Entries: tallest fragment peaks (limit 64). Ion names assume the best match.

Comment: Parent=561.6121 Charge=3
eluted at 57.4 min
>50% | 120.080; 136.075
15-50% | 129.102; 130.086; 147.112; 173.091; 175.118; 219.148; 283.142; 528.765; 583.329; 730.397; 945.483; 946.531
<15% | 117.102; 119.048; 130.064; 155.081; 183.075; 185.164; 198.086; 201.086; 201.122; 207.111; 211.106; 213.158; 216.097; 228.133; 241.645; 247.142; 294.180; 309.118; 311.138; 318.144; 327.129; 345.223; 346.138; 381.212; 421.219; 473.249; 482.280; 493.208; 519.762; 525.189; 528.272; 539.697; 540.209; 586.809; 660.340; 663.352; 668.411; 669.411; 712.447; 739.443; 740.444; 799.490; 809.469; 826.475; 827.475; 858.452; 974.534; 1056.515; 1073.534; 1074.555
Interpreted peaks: 175.12 [y1] | 345.22 [y3] | 482.28 [y4] | 241.65 [y4 2+] | 583.33 [y5] | 730.40 [y6] | 858.45 [y7] | 945.48 [y8] | 473.25 [y8 2+] | 1073.53 [y9] | 586.81 [y10 2+] | 660.34 [y11 2+] | 201.09 [b2] | 421.22 [y7-NH3 2+] | 1056.52 [y9-NH3] | 528.27 [y9-H2O 2+] | 528.77 [y9-NH3 2+] | 183.08 [b2-H2O] | 346.14 [b3-H2O] | 493.21 [b4-H2O] | 173.09 [a2] | 198.09 [QS-H2O internal] | 216.10 [QS internal] | 219.15 [FV-CO internal] | 228.13 [VQ internal] | 247.14 [FV internal] | 283.14 [YF-CO internal] | 311.14 [YF internal] | 120.08 [F immonium] | 136.08 [Y immonium]
Possible identities:
* EAYFVQSQFTHGLR, probability 99%
Elemental formula: C77H111N21O22
Explained intensity: 66%
Bonds covered: 11 of 13
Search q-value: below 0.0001
Probable co-eluting peptide: ALRDLVASFK/2 at m/z 560.33, with 147.11 [y1] | 294.18 [y2] | 381.21 [y3] | 668.41 [b6] | 739.44 [b7] | 826.48 [b8]

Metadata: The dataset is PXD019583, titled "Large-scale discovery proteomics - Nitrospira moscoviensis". The biological material was derived from Nitrospira moscoviensis. Conditions of this sample: run type: fraction series; strain: M-1; genome: NZ_CP011801.1; material: cells; medium: NOB mineral salts medium with nitrite; setting: membrane bioreactor, steady state; extract: soluble protein fraction, high pH reversed-phase fractionated; fraction: high pH fraction 6. The protein sample was treated with trypsin for digestion. Analysis was carried out on Q Exactive.